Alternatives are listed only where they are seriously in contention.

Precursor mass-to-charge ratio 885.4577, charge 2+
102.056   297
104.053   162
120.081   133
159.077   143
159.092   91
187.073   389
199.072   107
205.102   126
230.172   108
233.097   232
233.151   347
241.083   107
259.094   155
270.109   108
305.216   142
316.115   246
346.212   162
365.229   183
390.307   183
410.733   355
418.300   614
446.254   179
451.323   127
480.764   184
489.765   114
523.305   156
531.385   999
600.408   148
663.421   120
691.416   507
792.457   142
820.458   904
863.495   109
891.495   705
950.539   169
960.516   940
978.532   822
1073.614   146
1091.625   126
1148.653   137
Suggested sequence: [+304.2071]-LLC[+57.0215]EASLGEEMTL
Certainty: 99%
Modifications: a TMTpro tag on the N-terminus and carbamidomethylation on C3; Molecular formula: C69[13C]7H129N15[15N]2O26S2; Theoretical neutral mass: 1768.8912 Da; Error: +5.5 ppm; Intensity explained: 75%; Bonds covered: 7 of 12; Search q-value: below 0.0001
Explained peaks:
102.056	immonium E
104.053	immonium M
159.077	int AS
187.073	int GE
205.102	int MT-28
233.097	int MT
233.151	y2
241.083	int EE-18
259.094	int EE
305.216	cleaved tag
316.115	int GEE
390.307	a1
418.300	b1
531.385	b2
663.421	a3
691.416	b3
820.458	b4
891.495	b5
950.539	a6
960.516	b6-18
978.532	b6

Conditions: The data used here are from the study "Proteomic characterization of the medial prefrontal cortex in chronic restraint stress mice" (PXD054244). This one is from Mus musculus. Sample details: material: medial prefrontal cortex. Proteolytic enzyme: trypsin. Spectra were acquired on Orbitrap Fusion Lumos.